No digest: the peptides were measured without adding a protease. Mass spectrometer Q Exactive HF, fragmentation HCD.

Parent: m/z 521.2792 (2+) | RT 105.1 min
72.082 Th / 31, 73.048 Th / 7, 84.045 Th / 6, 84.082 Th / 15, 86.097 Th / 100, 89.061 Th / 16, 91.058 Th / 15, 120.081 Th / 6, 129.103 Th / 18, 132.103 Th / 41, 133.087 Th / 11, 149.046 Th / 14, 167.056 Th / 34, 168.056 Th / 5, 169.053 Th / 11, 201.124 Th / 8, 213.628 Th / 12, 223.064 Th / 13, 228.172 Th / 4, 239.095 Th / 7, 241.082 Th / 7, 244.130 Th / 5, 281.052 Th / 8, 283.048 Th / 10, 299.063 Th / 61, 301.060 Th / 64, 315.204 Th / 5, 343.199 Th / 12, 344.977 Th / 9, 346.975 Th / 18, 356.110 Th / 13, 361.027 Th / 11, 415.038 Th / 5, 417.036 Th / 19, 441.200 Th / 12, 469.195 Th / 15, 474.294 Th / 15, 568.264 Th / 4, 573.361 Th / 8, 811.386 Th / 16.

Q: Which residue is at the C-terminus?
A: Leucine or isoleucine, i.e. L/I.

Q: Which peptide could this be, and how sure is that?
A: (pyro)-QEDLVKDVL
Certainty: very strong, 99%

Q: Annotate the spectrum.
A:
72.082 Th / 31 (immonium V), 73.048 Th / 7 (unassigned), 84.045 Th / 6 (a1), 84.082 Th / 15 (immonium K-NH3), 86.097 Th / 100 (immonium L/I), 89.061 Th / 16 (unassigned), 91.058 Th / 15 (unassigned), 120.081 Th / 6 (unassigned), 129.103 Th / 18 (unassigned), 132.103 Th / 41 (y1), 133.087 Th / 11 (unassigned), 149.046 Th / 14 (unassigned), 167.056 Th / 34 (unassigned), 168.056 Th / 5 (unassigned), 169.053 Th / 11 (unassigned), 201.124 Th / 8 (unassigned), 213.628 Th / 12 (unassigned), 223.064 Th / 13 (unassigned), 228.172 Th / 4 (unassigned), 239.095 Th / 7 (unassigned), 241.082 Th / 7 (b2), 244.130 Th / 5 (unassigned), 281.052 Th / 8 (unassigned), 283.048 Th / 10 (unassigned), 299.063 Th / 61 (unassigned), 301.060 Th / 64 (unassigned), 315.204 Th / 5 (unassigned), 343.199 Th / 12 (int VKD), 344.977 Th / 9 (unassigned), 346.975 Th / 18 (unassigned), 356.110 Th / 13 (b3), 361.027 Th / 11 (unassigned), 415.038 Th / 5 (unassigned), 417.036 Th / 19 (unassigned), 441.200 Th / 12 (a4), 469.195 Th / 15 (b4), 474.294 Th / 15 (y4), 568.264 Th / 4 (b5), 573.361 Th / 8 (y5), 811.386 Th / 16 (b7).